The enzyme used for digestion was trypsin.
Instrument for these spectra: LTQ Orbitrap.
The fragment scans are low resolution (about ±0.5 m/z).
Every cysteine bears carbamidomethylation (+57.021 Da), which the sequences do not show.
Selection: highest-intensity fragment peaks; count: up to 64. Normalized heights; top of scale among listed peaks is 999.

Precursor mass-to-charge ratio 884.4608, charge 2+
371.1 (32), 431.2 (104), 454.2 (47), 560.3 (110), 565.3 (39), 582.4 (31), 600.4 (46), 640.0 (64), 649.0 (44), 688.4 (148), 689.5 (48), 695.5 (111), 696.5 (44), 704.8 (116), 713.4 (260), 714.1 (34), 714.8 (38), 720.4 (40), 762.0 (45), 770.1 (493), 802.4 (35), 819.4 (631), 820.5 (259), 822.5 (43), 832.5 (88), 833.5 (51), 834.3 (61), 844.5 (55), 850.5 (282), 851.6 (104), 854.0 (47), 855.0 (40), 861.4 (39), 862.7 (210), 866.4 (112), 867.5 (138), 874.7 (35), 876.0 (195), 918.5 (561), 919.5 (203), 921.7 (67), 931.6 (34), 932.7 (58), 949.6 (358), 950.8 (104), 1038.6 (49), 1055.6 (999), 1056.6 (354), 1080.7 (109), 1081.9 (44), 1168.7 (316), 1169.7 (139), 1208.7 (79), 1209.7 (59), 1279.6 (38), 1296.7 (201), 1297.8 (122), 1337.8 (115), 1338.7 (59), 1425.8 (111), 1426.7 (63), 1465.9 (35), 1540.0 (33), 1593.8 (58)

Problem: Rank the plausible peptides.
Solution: TKLEQLHVMQEQQR (near certain)

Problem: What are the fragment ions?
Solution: 431.2 y3, 454.2 b4-H2O, 560.3 y4, 582.4 b5-H2O, 600.4 b5, 640.0 y10-H2O++, 649.0 y10++, 688.4 y5, 689.5 y5 isotope, 695.5 b6-H2O, 713.4 b6, 770.1 y12++, 802.4 y6-NH3, 819.4 y6, 820.5 y6 isotope, 822.5 a7, 832.5 b7-H2O, 850.5 b7, 851.6 b7 isotope, 918.5 y7, 919.5 y7 isotope, 921.7 a8, 931.6 b8-H2O, 932.7 b8-NH3, 949.6 b8, 950.8 b8 isotope, 1055.6 y8, 1056.6 y8 isotope, 1080.7 b9, 1168.7 y9, 1169.7 y9 isotope, 1208.7 b10, 1209.7 b10 isotope, 1296.7 y10, 1297.8 y10 isotope, 1337.8 b11, 1338.7 b11 isotope, 1425.8 y11, 1426.7 y11 isotope, 1465.9 b12, 1593.8 b13

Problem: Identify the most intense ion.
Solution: m/z 1055.6 is identified as y8, representing the last 8 residues (HVMQEQQR), charge 1+.

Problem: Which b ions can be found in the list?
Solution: b5, b6, b7, b8, b9, b10, b11, b12 and b13.